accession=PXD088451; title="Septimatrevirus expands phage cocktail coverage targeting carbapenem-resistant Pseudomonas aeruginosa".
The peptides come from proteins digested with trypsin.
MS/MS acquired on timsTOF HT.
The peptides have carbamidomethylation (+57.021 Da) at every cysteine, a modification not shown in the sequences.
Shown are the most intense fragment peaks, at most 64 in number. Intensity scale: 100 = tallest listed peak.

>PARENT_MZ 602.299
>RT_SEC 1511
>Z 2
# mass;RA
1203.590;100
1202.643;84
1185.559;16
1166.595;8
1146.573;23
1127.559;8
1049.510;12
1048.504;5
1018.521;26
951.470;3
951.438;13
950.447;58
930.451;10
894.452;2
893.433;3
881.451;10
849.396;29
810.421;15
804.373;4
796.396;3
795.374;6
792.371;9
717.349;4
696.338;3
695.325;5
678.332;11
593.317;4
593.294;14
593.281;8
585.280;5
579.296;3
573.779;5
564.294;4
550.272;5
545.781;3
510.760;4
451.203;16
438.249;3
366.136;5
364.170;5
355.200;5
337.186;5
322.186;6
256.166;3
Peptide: GPVTGNNISHAH
How sure: almost certain
Mods: none
Formula: C50H78N18O17
Theoretical neutral mass: 1202.5792 Da
Share of listed intensity explained: 53%
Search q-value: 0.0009
Measured neutral mass: 1202.583 Da
Ion assignments: 337.19 [b_4-H2O], 355.20 [b_4], 364.17 [y_3], 451.20 [y_4], 564.29 [y_5], 573.78 [y_11++], 593.29 [p-H2O++], 678.33 [y_6], 792.37 [y_7], 849.40 [y_8], 950.45 [y_9], 1048.50 [b_11], 1049.51 [y_10], 1146.57 [y_11], 1203.59 [p]